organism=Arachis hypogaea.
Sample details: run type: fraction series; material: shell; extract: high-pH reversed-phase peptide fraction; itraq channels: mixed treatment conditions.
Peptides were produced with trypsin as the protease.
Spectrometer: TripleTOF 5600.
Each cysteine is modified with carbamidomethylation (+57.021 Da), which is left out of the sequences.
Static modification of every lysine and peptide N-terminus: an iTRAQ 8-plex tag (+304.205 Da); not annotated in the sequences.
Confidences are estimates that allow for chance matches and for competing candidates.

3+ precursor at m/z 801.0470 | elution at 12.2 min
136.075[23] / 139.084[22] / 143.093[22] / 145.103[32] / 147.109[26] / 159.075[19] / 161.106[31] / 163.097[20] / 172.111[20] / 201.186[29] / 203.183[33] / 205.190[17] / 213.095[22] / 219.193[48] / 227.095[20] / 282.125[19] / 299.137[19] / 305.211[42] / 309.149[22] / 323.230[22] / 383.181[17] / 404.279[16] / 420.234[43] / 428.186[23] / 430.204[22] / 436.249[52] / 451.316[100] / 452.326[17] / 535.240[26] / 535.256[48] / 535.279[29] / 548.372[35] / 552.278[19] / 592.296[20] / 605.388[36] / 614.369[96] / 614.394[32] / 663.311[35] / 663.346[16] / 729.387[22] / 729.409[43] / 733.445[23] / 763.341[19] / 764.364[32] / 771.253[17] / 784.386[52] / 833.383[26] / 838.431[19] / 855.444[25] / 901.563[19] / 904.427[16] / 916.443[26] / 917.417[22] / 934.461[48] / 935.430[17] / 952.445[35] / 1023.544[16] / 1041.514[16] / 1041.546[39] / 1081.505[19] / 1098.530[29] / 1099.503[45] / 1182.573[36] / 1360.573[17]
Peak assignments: y1 451.316, y2 614.369, b2 535.256, b7 1099.503, y3 729.409, b1 420.234, whole tag 305.211, y7 1041.546, b8-18 1182.573, b6 952.445, b3 663.311, b4 764.364, b5-18 833.383, immonium Y 136.075, y8-18^2+ 592.296, b7-18 1081.505, b9 1360.573, b6-17 935.430, y7-18 1023.544
Matches:
  DDQTSTFTCPGGTN[Deamidated]YK (0.98)
Molecular formula: C88[13C]14H157N25[15N]2O37S
Calculated monoisotopic mass: 2400.1365 Da
Share of listed intensity explained: 39%
Bonds covered: 10 of 15
From protein: Thaumatin-like protein (Ahy_A02g009890, A0A445EIQ1)
Position in protein: 206-221
Taxon: Arachis hypogaea
Observed mass: 2400.119 Da
Residues the ladder does not order: S5-T6, T8-C9, P10-T13